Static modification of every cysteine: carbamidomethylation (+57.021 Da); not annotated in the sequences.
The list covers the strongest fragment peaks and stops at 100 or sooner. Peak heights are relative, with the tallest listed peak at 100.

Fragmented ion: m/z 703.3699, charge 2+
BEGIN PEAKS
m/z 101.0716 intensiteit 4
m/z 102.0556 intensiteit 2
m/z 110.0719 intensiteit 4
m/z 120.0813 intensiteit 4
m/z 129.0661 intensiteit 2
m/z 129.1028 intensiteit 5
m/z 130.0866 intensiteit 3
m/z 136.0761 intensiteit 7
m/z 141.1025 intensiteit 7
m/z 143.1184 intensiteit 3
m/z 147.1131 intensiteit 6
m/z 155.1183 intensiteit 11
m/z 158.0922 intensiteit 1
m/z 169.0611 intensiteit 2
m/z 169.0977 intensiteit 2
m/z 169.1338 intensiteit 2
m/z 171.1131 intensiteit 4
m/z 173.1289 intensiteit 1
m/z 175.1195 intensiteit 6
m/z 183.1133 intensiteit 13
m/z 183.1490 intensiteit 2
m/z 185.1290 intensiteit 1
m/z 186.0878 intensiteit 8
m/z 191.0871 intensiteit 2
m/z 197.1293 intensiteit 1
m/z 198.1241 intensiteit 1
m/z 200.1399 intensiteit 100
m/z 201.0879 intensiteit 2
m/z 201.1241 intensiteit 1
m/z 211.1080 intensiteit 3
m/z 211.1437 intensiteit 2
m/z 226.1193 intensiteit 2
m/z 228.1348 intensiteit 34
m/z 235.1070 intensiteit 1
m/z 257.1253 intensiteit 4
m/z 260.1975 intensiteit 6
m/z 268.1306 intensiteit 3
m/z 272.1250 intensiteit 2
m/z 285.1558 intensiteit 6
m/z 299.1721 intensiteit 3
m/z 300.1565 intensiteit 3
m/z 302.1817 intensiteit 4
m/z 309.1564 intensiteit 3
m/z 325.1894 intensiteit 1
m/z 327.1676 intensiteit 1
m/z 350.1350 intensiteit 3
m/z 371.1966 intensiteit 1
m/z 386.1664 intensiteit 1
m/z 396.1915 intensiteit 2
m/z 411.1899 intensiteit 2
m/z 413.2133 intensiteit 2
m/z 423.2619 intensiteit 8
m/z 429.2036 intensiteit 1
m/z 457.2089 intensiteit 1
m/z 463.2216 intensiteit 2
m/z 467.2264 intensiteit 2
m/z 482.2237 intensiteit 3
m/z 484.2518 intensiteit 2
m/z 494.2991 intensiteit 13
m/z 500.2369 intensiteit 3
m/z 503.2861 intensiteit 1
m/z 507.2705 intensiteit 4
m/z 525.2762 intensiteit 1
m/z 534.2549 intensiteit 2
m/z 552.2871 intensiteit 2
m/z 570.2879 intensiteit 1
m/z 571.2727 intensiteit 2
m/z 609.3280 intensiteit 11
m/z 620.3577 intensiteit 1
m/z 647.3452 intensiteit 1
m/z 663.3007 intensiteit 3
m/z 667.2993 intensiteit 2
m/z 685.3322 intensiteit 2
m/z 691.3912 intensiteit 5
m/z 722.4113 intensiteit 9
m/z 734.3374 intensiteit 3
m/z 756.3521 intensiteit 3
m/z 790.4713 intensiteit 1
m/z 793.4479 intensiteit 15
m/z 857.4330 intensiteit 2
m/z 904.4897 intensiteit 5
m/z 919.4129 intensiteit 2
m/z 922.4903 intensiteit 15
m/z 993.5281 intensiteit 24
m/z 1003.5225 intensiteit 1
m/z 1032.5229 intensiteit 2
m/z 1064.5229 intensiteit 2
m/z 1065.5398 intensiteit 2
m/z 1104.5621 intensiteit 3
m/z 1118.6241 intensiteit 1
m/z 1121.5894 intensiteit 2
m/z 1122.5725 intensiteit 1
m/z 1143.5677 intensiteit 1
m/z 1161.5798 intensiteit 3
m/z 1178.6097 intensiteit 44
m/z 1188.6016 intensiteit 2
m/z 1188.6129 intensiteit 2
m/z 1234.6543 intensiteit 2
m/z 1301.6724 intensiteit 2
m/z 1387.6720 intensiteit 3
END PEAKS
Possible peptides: {"NIGQAEALDAYLK": "99%"}
Chemical formula: C62H100N16O21 | Precursor error: +0.3 ppm | Matched intensity: 72% | Backbone bonds with an ion: 11 of 12 | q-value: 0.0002 | Neutral mass: 1404.725 Da | Residues whose order the peaks leave open: N1-I2
Assigned peaks:
- 101.0716: immonium Q
- 102.0556: immonium E
- 129.1028: y1-H2O
- 130.0866: y1-NH3
- 136.0761: immonium Y
- 143.1184: int IG-CO
- 147.1131: y1
- 158.0922: int GQ-CO
- 171.1131: int IG
- 185.1290: int AL
- 186.0878: int GQ
- 200.1399: a2
- 201.0879: int AE
- 211.1080: b2-NH3
- 228.1348: b2
- 235.1070: int AY
- 257.1253: int GQA
- 260.1975: y2
- 268.1306: b3-NH3
- 272.1250: int AEA
- 285.1558: b3
- 299.1721: int IGQ
- 300.1565: int ALD
- 350.1350: int DAY
- 371.1966: int ALDA
- 386.1664: int GQAE
- 396.1915: b4-NH3
- 413.2133: b4
- 423.2619: y3
- 463.2216: int LDAY
- 467.2264: b5-NH3
- 484.2518: b5
- 494.2991: y4
- 552.2871: y10-H2O++
- 609.3280: y5
- 722.4113: y6
- 793.4479: y7
- 922.4903: y8
- 993.5281: y9
- 1104.5621: y10-NH3
- 1121.5894: y10
- 1161.5798: y11-NH3
- 1178.6097: y11

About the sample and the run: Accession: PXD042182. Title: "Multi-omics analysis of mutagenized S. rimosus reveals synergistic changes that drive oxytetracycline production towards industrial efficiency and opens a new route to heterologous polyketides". The sample was obtained from Streptomyces rimosus subsp. rimosus. The sample: material: cells. Enzyme: trypsin. MS instrument: Q Exactive HF. Multiply charged fragments may be listed at their singly charged m/z, since the data were charge-deconvoluted.